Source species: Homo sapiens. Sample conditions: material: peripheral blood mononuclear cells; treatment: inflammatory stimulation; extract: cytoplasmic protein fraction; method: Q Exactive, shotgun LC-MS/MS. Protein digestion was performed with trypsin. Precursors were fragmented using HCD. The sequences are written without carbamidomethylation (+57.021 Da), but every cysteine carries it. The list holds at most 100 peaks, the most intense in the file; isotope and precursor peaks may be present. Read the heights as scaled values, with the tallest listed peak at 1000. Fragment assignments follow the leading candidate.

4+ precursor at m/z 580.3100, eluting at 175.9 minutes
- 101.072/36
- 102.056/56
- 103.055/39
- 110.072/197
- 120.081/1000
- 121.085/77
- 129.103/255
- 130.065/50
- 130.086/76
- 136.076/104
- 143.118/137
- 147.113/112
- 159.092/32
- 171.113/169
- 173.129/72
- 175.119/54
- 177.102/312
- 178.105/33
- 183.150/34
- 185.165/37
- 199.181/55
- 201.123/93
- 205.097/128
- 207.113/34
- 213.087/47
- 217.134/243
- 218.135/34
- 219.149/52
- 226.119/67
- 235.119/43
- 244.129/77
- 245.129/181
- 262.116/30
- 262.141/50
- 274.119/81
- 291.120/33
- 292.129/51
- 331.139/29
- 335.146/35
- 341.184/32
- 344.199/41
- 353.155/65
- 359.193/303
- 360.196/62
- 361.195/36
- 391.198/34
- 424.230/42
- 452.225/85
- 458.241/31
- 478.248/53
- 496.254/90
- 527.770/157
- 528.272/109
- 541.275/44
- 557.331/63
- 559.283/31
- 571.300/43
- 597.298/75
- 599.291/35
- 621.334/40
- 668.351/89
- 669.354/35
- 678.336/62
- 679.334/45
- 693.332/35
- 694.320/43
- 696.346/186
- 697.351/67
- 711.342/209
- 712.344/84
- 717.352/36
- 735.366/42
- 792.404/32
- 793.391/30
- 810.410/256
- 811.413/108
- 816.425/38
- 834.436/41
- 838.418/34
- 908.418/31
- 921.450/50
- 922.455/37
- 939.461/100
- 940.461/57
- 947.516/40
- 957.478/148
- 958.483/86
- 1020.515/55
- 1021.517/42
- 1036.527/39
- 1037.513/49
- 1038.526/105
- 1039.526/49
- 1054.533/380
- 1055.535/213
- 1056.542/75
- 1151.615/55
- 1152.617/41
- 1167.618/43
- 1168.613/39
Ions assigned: 147.113 is y1 +K | 262.141 is y2 +D | 359.193 is y3 +P | 496.254 is y4 +H | 597.298 is y5 +T | 711.342 is y6 +N | 810.410 is y7 +V | 957.478 is y8 +F | 1054.533 is y9 +P | 527.770 is y9++ | 1167.618 is y10 +L | 171.113 is b2 +IG | 1151.615 is b11 | 129.103 is y1-H2O | 130.086 is y1-NH3 | 244.129 is y2-H2O | 341.184 is y3-H2O | 693.332 is y6-H2O | 694.320 is y6-NH3 | 792.404 is y7-H2O | 793.391 is y7-NH3 | 939.461 is y8-H2O | 1036.527 is y9-H2O | 1037.513 is y9-NH3 | 143.118 is a2 | 173.129 is internal-TV-CO | 177.102 is internal-GF-CO | 201.123 is internal-TV | 205.097 is internal-GF | 213.087 is internal-PD | 217.134 is internal-PF-CO | 235.119 is internal-HP | 245.129 is internal-PF | 274.119 is internal-FGS-H2O | 292.129 is internal-FGS | 335.146 is internal-NTH-H2O | 344.199 is internal-PFV | 353.155 is internal-NTH | 391.198 is internal-GSFV | 452.225 is internal-VNTH | 458.241 is internal-PFVN | 696.346 is internal-PFVNTH | 110.072 is H immonium | 120.081 is F immonium | 121.085 is F immonium isotope | 178.105 is internal-GF-CO isotope | 218.135 is internal-PF-CO isotope | 360.196 is y3 isotope | 528.272 is y9++ isotope | 697.351 is internal-PFVNTH isotope | 712.344 is y6 isotope | 811.413 is y7 isotope | 940.461 is y8-H2O isotope | 958.483 is y8 isotope | 1055.535 is y9 isotope | 1056.542 is y9 2nd isotope | 1152.617 is b11 isotope | 1168.613 is y10 isotope
Likeliest peptide: IGFGSFVDKTVLPFVNTHPDK
Conf.: high, 99%
PTMs: none | Chemical formula: C109H164N26O30 | Calculated mass: 2317.2107 Da | Mass error: +0.1 ppm | Neutral mass: 2317.211 Da